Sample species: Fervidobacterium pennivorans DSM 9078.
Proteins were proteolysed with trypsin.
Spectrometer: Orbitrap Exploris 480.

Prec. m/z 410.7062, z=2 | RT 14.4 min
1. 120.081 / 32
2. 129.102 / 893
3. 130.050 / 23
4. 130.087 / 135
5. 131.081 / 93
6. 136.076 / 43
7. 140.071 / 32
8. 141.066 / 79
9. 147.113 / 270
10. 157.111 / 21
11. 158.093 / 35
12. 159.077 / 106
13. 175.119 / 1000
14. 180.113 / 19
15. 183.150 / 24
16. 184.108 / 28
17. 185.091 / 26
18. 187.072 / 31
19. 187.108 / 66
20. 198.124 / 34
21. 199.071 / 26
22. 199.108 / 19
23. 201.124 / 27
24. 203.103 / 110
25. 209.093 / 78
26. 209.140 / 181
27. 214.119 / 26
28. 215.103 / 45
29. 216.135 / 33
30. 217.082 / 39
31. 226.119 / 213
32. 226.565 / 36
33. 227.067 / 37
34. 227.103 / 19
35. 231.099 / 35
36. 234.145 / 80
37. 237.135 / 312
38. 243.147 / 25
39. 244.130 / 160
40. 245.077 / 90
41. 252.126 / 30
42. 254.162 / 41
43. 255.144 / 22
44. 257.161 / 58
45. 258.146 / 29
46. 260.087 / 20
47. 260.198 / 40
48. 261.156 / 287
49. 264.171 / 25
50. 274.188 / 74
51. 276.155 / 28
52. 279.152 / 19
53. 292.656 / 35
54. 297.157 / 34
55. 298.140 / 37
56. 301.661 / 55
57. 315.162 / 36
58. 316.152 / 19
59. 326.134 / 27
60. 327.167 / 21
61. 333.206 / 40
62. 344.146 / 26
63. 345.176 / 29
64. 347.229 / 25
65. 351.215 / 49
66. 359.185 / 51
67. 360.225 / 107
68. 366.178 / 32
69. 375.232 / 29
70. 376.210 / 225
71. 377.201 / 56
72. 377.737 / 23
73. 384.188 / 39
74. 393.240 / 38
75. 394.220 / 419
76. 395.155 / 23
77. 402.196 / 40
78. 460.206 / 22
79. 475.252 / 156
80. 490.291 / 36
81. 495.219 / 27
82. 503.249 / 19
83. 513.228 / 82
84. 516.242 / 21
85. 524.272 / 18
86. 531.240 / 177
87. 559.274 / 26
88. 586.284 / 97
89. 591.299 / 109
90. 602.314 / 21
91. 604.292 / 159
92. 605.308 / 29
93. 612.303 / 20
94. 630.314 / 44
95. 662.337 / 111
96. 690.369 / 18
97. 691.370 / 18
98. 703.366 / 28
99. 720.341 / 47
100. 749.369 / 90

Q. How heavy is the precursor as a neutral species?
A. 819.398 Da, found by subtracting 1.00728 from the m/z and multiplying the difference by 2.

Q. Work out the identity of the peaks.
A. y1-18 129.10 | y4-17(2+) 237.14 | y1 147.11 | y1-17 130.09 | y6 662.34 | b2 159.08 | a2 131.08 | y7 749.37 | b2-18 141.07 | y3 377.20 | prec-17(2+) 402.20 | y4 490.29 | y2-18 258.15 | y2 276.16

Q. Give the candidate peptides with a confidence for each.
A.
1. ASGDLTEK (prob. 99%)

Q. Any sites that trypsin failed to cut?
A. No missed cleavages.

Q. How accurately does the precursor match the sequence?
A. The calculated value is m/z 410.7060, and the resulting error is +0.5 ppm.